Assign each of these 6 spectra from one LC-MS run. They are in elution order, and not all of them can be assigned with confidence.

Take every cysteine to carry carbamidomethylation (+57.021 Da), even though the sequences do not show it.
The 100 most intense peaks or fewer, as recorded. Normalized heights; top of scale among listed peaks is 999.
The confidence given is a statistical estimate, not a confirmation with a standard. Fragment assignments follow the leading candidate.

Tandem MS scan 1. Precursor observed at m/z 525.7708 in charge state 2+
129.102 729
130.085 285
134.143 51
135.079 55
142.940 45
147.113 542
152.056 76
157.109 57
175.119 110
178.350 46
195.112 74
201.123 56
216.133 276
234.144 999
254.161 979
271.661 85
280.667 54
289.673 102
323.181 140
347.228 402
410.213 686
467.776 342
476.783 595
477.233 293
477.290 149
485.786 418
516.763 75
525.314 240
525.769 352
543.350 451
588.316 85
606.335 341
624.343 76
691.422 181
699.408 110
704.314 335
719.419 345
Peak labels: 147.113 = y1 +K, 234.144 = y2 +S, 347.228 = y3 +I, 543.350 = y5 +PV, 254.161 = b2 +RP, 704.314 = b6, 129.102 = y1-H2O, 130.085 = y1-NH3, 216.133 = y2-H2O, 699.408 = y7-H3PO4, 323.181 = b3-H2O, 410.213 = b4-H3PO4, 606.335 = b6-H3PO4, 719.419 = b7-H3PO4, 476.783 = precursor-H3PO4^2, 516.763 = precursor-H2O^2, 525.769 = precursor^2, 201.123 = int(IS)
Peptide candidates:
1) RPSS(+79.97)PVISK (toss-up, 60%)
2) RPS(+79.97)SPVISK (toss-up, 40%)
The fragments leave the site open.

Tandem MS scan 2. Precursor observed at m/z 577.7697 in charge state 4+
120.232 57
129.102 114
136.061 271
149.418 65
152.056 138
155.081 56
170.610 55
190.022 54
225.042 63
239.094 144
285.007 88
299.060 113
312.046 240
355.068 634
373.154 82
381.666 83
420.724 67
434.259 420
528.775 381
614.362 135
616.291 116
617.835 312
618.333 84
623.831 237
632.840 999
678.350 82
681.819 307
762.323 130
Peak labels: 614.362 = y6, 434.259 = y8^2 +PR, 681.819 = y13^2, 762.323 = b7, 381.666 = b7^2, 632.840 = y13-H3PO4^2, 373.154 = b7-NH3^2
Peptide candidates:
1) GTHHSQNPSPGSSS(+79.97)PRPSVVGR (toss-up, 55%)

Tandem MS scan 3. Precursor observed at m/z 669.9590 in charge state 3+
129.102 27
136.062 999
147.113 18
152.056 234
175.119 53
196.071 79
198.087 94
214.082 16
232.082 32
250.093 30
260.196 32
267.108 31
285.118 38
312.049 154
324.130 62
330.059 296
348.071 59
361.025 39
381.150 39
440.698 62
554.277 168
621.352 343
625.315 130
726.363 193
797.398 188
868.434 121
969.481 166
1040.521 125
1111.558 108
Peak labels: 175.119 = y1 +R, 554.277 = y5, 625.315 = y6 +A, 726.363 = y7 +T, 797.398 = y8 +A, 868.434 = y9 +A, 969.481 = y10 +T, 1040.521 = y11 +A, 1111.558 = y12 +A, 214.082 = b3-H3PO4, 285.118 = b4-H3PO4
Peptide candidates:
1) GSS(+79.97)AGGGGSGAAAATAATAGGQHR (toss-up, 40%)
2) GS(+79.97)SAGGGGSGAAAATAATAGGQHR (long shot, 25%)
3) GSSAGGGGS(+79.97)GAAAATAATAGGQHR (long shot, 25%)
The fragments leave the site open.

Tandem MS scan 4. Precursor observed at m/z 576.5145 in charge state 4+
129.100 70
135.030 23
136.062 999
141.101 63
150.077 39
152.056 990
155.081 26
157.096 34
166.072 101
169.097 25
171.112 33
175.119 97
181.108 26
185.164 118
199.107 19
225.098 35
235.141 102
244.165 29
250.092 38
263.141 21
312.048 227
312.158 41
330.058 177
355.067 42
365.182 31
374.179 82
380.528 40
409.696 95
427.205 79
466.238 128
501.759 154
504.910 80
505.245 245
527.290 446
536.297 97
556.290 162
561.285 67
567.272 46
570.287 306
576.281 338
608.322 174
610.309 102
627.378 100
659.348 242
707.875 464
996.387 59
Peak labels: 244.165 = y2 +PK, 996.387 = y9, 225.098 = b2 +HS, 374.179 = b7^2, 409.696 = b8^2 +A, 466.238 = b9^2 +L, 501.759 = b10^2 +A, 570.287 = b11^2 +H, 380.528 = b11^3, 129.100 = y1-H2O, 157.096 = y3-H3PO4^2, 561.285 = b11-H2O^2
Peptide candidates:
1) HSASNLHALAHPAPSPGSCS(+79.97)PK (toss-up, 55%)
2) HSASNLHALAHPAPS(+79.97)PGSCSPK (long shot, 25%)
3) HSASNLHALAHPAPSPGS(+79.97)CSPK (long shot, 5%)
The fragments leave the site open.

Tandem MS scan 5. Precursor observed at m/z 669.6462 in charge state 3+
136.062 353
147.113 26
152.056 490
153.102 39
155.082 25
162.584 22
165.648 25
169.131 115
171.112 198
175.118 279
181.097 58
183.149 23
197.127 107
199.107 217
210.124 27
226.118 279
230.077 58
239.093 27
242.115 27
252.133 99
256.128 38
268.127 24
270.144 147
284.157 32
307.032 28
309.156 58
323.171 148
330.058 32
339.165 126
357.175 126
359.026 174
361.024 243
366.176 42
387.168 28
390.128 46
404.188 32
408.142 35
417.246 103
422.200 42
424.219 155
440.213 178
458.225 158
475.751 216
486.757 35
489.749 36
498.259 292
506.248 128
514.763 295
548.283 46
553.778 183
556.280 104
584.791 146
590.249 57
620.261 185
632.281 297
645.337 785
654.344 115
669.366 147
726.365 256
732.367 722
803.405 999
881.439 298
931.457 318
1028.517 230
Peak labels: 175.118 = y1 +R, 417.246 = y3 +IE, 548.283 = y4 +M, 645.337 = y5 +P, 323.171 = y5^2, 732.367 = y6 +S, 803.405 = y7 +A, 931.457 = y8 +Q, 1028.517 = y9 +P, 514.763 = y9^2, 199.107 = b2 +TP, 270.144 = b3 +A, 357.175 = b4 +S, 458.225 = b5 +T, 654.344 = b7 +PV, 506.248 = y9-NH3^2, 556.280 = y10-H3PO4^2, 584.791 = y11-H3PO4^2, 726.365 = y14-H3PO4^2, 181.097 = b2-H2O, 252.133 = b3-H2O, 339.165 = b4-H2O, 440.213 = b5-H2O, 881.439 = b10-H3PO4, 171.112 = a2, 169.131 = int(PV-CO), 197.127 = int(PV), 226.118 = int(PQ), 256.128 = int(PAS), 284.157 = int(PVS), 387.168 = int(ASPM)
Peptide candidates:
1) TPASTPVSGT(+79.97)PQASPMIER (near certain, 98%)
PTMs: phosphorylation on T10
Cleavages seen: 13 of 18

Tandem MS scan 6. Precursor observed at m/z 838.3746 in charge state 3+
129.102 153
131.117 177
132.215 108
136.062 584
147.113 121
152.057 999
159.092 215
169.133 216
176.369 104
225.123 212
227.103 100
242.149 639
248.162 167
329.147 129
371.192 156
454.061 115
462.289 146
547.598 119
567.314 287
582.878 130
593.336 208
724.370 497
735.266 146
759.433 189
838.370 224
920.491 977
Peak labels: 147.113 = y1 +K, 248.162 = y2 +T, 462.289 = y4 +TL, 593.336 = y5 +M, 724.370 = y6 +M, 920.491 = y8 +PV, 242.149 = b2 +LQ, 371.192 = b3 +E, 129.102 = y1-H2O, 225.123 = b2-NH3, 838.370 = precursor^3, 329.147 = int(QEA), 159.092 = imm. W
Peptide candidates:
1) LQEAPSSS(+79.97)PDSWNNPVMMTLTK (toss-up, 45%)
2) LQEAPSSSPDS(+79.97)WNNPVMMTLTK (long shot, 20%)
3) LQEAPS(+79.97)SSPDSWNNPVMMTLTK (long shot, 10%)
4) LQEAPSS(+79.97)SPDSWNNPVMMTLTK (long shot, 10%)
The fragments leave the site open.

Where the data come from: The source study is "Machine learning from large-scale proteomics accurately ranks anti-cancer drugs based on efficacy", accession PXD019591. The sample was taken from Homo sapiens. Proteomic and phosphoproteomic profiling of a panel of AML, esophageal and hepatocellular carcinoma cell lines, each grown in three independent cultures, to train a machine learning model that ranks anti-cancer drugs by efficacy. Runs are basal profiles without drug treatment. Urea lysis, trypsin digestion, Oasis HLB desalting, TiO2 phosphopeptide enrichment; LC-MS/MS on Dionex UltiMate 3000 with Q Exactive Plus, 60 min gradient, data-dependent HCD acquisition. Sample details: material: cancer cell line. The protease used was trypsin. Run on Q Exactive Plus.